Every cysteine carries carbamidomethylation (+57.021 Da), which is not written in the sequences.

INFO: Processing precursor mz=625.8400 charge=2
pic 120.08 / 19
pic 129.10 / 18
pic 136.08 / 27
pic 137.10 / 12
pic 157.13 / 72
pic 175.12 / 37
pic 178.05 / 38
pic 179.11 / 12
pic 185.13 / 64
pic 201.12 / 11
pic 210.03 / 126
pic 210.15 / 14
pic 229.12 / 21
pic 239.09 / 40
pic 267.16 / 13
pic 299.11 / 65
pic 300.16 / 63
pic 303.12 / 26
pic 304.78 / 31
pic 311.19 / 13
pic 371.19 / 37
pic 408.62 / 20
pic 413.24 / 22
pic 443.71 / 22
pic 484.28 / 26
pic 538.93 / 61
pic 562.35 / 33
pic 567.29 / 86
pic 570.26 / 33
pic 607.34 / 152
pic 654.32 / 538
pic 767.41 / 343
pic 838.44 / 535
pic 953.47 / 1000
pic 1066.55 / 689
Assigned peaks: 120.08 = imm F; 157.13 = a2; 175.12 = y1; 185.13 = b2; 201.12 = int. IS; 229.12 = int. ID; 300.16 = int. IDA; 413.24 = b4; 484.28 = b5; 567.29 = y5; 654.32 = y6; 767.41 = y7; 838.44 = y8; 953.47 = y9; 1066.55 = y10
Proposed peptides:
#1 AIIDAISSTFGR - almost certain, 99%
Elemental formula: C55H91N15O18
Intensity explained: 82%
Cleavages seen: 7 of 11
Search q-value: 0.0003
Observed mass: 1249.665 Da

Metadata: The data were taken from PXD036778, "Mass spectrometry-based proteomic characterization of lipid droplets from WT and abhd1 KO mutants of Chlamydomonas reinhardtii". The analysed material came from Chlamydomonas reinhardtii. Lipid droplets were isolated from nitrogen-starved Chlamydomonas reinhardtii wild type and two abhd1 insertional knockout mutants. Label-free proteomics compares the LD protein composition between the mutants and wild type, with three replicates each. The sample was digested using trypsin. MS/MS acquired on Q Exactive HF.